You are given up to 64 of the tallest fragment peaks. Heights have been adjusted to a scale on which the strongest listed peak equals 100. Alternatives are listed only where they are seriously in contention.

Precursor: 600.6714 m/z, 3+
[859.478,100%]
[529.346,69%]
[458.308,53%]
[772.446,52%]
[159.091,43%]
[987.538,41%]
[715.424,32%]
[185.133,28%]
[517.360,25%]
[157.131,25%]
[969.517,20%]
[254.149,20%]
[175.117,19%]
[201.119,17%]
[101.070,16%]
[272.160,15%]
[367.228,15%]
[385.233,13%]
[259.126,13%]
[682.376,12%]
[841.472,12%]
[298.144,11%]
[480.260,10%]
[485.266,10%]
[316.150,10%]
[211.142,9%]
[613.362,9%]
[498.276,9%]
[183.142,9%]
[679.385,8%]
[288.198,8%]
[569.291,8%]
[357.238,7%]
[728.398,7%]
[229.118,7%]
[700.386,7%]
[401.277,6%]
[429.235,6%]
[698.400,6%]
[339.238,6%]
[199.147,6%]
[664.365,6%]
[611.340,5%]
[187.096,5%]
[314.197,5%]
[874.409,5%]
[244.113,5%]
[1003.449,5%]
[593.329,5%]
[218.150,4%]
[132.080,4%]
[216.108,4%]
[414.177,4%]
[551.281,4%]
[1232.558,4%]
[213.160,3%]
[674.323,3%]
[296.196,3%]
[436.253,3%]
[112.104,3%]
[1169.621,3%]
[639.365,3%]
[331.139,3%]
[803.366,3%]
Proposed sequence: LASIIDSLQSGWAGILR
Reliability: 99%
Calculated monoisotopic mass: 1798.9941 Da | Precursor error: -1.0 ppm | Bond coverage: 9 of 16 | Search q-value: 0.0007 | Measured neutral mass: 1798.992 Da | Order not shown by the fragments: L1-S3, I4-S7, G14-L16
Peak assignments: immonium Q = 101.070 | a2 = 157.131 | immonium W = 159.091 | y1 = 175.117 | int(ID) = 229.118 | b3-18 = 254.149 | b3 = 272.160 | int(IDS) = 316.150 | int(SGW) = 331.139 | int(SIID) = 429.235 | y4 = 458.308 | y9-18^2+ = 485.266 | y5 = 529.346 | b7-18 = 682.376 | y6-17 = 698.400 | b7 = 700.386 | y6 = 715.424 | y7 = 772.446 | y8-18 = 841.472 | y8 = 859.478 | y9-18 = 969.517 | y9 = 987.538

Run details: Digested with trypsin.